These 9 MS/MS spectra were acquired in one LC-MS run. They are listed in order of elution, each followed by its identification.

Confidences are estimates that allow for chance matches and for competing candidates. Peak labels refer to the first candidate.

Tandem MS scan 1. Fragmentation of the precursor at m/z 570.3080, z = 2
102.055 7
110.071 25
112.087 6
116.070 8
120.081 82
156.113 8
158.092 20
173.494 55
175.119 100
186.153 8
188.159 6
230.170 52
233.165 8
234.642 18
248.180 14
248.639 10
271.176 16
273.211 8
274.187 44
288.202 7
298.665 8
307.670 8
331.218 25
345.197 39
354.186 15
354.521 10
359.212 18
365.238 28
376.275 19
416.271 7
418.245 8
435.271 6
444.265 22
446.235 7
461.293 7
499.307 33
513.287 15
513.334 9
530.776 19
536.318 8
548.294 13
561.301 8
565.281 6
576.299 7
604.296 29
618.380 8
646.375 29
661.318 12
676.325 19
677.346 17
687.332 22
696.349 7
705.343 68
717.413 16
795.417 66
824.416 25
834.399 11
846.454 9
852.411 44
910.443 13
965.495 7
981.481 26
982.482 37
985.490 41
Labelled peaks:
175.12,y1
288.20,y2
435.27,y3
536.32,y4
696.35,y5
795.42,y6
345.20,b1
444.27,b2
604.30,b3
705.34,b4
852.41,b5
965.50,b6
158.09,y1-NH3
271.18,y2-NH3
418.25,y3-NH3
687.33,b4-H2O
834.40,b5-H2O
416.27,a2
576.30,a3
677.35,a4
824.42,a5
561.30,prec-H2O(2+)
112.09,immonium R-NH3
120.08,immonium F
230.17,whole tag
Sequences that fit:
- (+229.16)-DVC(+57.02)TFLR (high)
Probable co-eluting peptide: (+229.16)-TPAFAESVTEGDVR (3+, m/z 569.96): y2 274.19, y4 446.24, b3 499.31, b4 646.38, y6 676.33, b5 717.41, b6 846.45

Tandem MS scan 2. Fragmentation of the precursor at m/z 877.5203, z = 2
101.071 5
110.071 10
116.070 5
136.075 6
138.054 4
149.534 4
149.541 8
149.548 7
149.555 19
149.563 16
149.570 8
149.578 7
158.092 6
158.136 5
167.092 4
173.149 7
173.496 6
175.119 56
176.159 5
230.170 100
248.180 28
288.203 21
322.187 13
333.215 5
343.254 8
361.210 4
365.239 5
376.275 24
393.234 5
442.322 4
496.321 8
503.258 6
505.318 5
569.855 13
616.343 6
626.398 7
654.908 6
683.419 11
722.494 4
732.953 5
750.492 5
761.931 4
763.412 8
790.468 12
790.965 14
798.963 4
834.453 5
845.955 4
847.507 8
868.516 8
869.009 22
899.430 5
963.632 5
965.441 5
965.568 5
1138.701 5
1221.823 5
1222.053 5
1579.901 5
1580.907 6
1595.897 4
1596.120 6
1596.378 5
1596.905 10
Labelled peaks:
175.12,y1
503.26,y5
616.34,y6
763.41,y7
393.23,b1
750.49,b2
1138.70,b5
569.86,b5(2+)
626.40,b6(2+)
654.91,b7(2+)
683.42,b8(2+)
732.95,b9(2+)
790.47,b10(2+)
158.09,y1-NH3
365.24,a1
722.49,a2
868.52,prec-H2O(2+)
869.01,prec-NH3(2+)
101.07,immonium Q
136.08,immonium Y
230.17,whole tag
790.97,b10(2+)+i
Sequences that fit:
- (+229.16)-YK(+229.16)QIFLGGVDR (high)

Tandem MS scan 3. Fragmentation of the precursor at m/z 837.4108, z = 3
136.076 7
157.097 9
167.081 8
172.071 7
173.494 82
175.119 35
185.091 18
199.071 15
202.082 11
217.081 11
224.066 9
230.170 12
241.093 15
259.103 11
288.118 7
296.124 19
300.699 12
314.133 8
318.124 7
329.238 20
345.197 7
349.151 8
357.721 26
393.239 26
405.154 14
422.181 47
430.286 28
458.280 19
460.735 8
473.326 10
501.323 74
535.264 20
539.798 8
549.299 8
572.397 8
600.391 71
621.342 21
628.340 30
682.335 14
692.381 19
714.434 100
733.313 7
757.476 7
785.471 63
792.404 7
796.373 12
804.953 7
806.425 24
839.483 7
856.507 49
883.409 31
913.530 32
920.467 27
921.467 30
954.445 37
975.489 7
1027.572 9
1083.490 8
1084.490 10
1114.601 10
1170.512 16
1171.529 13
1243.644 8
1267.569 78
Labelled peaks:
175.12,y1
422.18,y3
535.26,y4
682.34,y5
796.37,y6
883.41,y7
954.45,y8
1083.49,y9
1170.51,y10
1267.57,y11
329.24,b1
430.29,b2
501.32,b3
600.39,b4
714.43,b5
785.47,b6
856.51,b7
913.53,b8
1027.57,b9
1114.60,b10
1243.64,b11
318.12,y2-NH3
405.15,y3-NH3
839.48,b7-NH3
473.33,a3
572.40,a4
757.48,a6
157.10,int(PS-CO)
167.08,int(PS-H2O)
172.07,int(GN)
185.09,int(PS)
199.07,int(SE-H2O)
202.08,int(NS)
217.08,int(SE)
241.09,int(GNS-H2O)
259.10,int(GNS)
288.12,int(SEA)
296.12,int(SEP-H2O)
314.13,int(SEP)
349.15,int(SNF)
230.17,whole tag
1084.49,y9+i
Sequences that fit:
- (+229.16)-VTAVNAAGNSEPSEASNFISC(+57.02)R (high)

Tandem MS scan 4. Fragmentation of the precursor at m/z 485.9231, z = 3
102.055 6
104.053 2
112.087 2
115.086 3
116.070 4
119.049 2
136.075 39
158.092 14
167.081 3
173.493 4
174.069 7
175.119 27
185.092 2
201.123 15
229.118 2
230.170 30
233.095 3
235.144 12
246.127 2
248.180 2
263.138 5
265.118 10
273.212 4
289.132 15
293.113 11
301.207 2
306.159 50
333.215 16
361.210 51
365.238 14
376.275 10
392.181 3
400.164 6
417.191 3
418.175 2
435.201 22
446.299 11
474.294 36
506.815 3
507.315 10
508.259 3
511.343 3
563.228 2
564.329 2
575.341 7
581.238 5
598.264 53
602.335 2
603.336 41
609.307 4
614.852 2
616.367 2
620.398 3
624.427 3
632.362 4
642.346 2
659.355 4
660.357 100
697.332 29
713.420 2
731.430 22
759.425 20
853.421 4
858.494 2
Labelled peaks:
175.12,y1
306.16,y2
435.20,y3
598.26,y4
697.33,y5
853.42,y7
361.21,b1
474.29,b2
603.34,b3
660.36,b4
759.43,b5
858.49,b6
158.09,y1-NH3
289.13,y2-NH3
417.19,y3-H2O
418.18,y3-NH3
581.24,y4-NH3
642.35,b4-H2O
333.22,a1
446.30,a2
575.34,a3
632.36,a4
731.43,a5
235.14,int(VY-CO)
263.14,int(VY)
265.12,int(YE-CO)
293.11,int(YE)
392.18,int(VYE)
102.06,immonium E
104.05,immonium M
112.09,immonium R-NH3
136.08,immonium Y
230.17,whole tag
Sequences that fit:
- (+229.16)-MIEGVVYEMR (high)

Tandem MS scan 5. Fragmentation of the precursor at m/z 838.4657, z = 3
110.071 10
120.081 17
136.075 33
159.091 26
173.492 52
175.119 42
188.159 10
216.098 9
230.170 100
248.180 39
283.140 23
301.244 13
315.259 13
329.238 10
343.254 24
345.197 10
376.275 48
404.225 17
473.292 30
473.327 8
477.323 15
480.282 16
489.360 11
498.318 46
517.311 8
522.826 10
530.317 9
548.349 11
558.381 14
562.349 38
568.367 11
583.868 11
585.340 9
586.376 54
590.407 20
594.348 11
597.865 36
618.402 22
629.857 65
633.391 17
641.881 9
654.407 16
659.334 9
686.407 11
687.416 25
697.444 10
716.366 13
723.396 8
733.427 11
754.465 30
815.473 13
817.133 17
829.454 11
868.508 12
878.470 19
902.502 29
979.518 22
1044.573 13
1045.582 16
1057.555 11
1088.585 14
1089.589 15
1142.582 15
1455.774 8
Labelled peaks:
175.12,y1
878.47,y8
979.52,y9
1142.58,y10
530.32,b5(2+)
594.35,b7(2+)
686.41,b9(2+)
404.23,y3-NH3
585.34,b7-H2O(2+)
817.13,prec-CH4SO(3+)
216.10,int(GSA)
120.08,immonium F
136.08,immonium Y
230.17,whole tag
Sequences that fit:
- (+229.16)-M(+15.99)K(+229.16)PLDGAALYTGSALEFVR (fairly high)

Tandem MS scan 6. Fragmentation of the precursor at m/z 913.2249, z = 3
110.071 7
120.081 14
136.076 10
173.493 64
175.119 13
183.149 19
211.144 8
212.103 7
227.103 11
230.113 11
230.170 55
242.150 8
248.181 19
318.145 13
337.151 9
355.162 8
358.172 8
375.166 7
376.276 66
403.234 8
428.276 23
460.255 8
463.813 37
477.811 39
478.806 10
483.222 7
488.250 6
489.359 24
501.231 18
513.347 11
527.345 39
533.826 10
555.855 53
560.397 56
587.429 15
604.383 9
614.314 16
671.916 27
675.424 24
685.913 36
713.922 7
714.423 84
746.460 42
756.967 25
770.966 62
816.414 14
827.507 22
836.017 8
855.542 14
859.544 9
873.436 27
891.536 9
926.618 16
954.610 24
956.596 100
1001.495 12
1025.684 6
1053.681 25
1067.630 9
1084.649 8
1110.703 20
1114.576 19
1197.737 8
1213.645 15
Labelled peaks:
376.28,y1
489.36,y2
560.40,y3
675.42,y4
746.46,y5
859.54,y6
956.60,y7
478.81,y7(2+)
1084.65,y8
1197.74,y9
587.43,b1
855.54,b4
428.28,b4(2+)
954.61,b5
477.81,b5(2+)
1053.68,b6
527.35,b6(2+)
1110.70,b7
555.86,b7(2+)
604.38,b8(2+)
685.91,b9(2+)
714.42,b10(2+)
770.97,b11(2+)
827.51,b12(2+)
891.54,b13(2+)
1067.63,y8-NH3
533.83,y8-H2O(2+)
926.62,a5
1025.68,a6
183.15,int(PI-CO)
211.14,int(PI)
212.10,int(PN)
242.15,int(LQ)
318.15,int(GPY)
375.17,int(GPYG)
136.08,immonium Y
230.17,whole tag
Sequences that fit:
- (+229.16)-K(+229.16)GPNVVGPYGLLQPIADALK(+229.16) (high)

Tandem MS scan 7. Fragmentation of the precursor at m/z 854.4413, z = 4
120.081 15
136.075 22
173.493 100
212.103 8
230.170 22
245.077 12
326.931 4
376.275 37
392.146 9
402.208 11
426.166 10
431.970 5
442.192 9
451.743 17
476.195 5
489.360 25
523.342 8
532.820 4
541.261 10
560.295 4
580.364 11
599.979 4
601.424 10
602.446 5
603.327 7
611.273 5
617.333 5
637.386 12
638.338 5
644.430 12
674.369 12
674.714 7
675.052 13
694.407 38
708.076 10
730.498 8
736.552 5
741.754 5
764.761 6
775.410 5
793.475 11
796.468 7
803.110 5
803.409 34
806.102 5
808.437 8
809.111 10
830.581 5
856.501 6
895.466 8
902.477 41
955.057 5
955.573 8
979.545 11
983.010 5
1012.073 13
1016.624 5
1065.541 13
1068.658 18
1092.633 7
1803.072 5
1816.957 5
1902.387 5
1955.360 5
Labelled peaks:
376.28,y1
523.34,y2
580.36,y3
637.39,y4
694.41,y5
793.48,y6
979.55,y8
1092.63,y9
603.33,b4
674.37,b5
803.41,b6
902.48,b7
1065.54,b8
775.41,a6
392.15,int(FDE)
426.17,int(YFD)
442.19,int(PTEN)
541.26,int(PTENV)
120.08,immonium F
136.08,immonium Y
230.17,whole tag
Sequences that fit:
- (+229.16)-ASNTAEVYFDEVQVPTENVLGEVGGGFK(+229.16) (fairly high)

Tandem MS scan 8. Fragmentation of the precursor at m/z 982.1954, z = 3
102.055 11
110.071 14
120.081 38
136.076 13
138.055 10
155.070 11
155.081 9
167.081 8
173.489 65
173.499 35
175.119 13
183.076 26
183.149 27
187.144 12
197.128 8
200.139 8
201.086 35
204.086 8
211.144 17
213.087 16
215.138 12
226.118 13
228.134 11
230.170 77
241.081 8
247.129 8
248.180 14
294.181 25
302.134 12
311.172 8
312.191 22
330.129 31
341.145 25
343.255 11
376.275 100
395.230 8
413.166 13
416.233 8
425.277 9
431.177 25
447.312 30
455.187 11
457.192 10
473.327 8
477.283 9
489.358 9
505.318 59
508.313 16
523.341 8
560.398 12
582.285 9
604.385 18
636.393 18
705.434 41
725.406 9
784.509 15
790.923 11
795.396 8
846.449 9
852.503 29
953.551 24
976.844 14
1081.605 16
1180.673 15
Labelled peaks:
376.28,y1
505.32,y2
604.39,y3
705.43,y4
852.50,y5
953.55,y6
477.28,y6(2+)
1081.61,y7
1180.67,y8
201.09,b2
330.13,b3
431.18,b4
294.18,y3-NH3(2+)
183.08,b2-H2O
413.17,b4-H2O
102.06,a1
302.13,a3
183.15,int(PI-CO)
187.14,int(IT-CO)
197.13,int(IT-H2O)
200.14,int(IN-CO)
211.14,int(PI)
215.14,int(IT)
226.12,int(PQ)
228.13,int(IN)
312.19,int(TPI)
341.15,int(PQD)
425.28,int(PITL)
455.19,int(NPQD)
582.29,int(PQDLQ)
120.08,immonium F
230.17,whole tag
Sequences that fit:
- (+42.01)-SAETPITLTINPQDLQVQTFTVEK(+229.16) (fairly high)

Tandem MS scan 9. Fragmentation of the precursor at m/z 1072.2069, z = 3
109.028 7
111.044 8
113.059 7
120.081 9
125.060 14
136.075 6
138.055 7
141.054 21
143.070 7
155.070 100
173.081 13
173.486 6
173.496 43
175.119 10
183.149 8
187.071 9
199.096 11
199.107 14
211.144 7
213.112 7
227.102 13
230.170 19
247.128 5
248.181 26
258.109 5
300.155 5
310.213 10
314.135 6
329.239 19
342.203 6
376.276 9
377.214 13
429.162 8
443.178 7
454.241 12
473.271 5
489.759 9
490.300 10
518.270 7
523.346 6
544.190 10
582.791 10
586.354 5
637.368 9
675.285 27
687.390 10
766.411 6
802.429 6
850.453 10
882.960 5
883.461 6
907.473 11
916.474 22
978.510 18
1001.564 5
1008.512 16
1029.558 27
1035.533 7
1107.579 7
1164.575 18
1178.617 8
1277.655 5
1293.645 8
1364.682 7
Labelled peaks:
247.13,y2
675.29,y6
473.27,b2
586.35,b3
802.43,b5
916.47,b6
1029.56,b7
1001.56,a7
230.17,whole tag
Sequences that fit:
- (+229.16)-GWISENIPIVITTEPTEDTTIPESDDL (fairly high)
Probable co-eluting peptide: (+229.16)-VPSSSYGAGELLDFSLADAVNQEFLTTR (3+, m/z 1072.88): y1 175.12, y3 377.21, y4 490.30, y5 637.37, b5 687.39, y6 766.41, b6 850.45, b7 907.47, b8 978.51, y8 1008.51, b9 1035.53, y9 1107.58, b10 1164.58, y10 1178.62, b11 1277.66, y11 1293.65, y12 1364.68

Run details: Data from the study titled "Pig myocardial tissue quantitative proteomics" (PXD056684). The material is from Sus scrofa domesticus. Experimental condition: strain: Large White; material: myocardial tissue. Proteins were subjected to digestion with trypsin. Fragmentation: HCD; instrument: Orbitrap Fusion.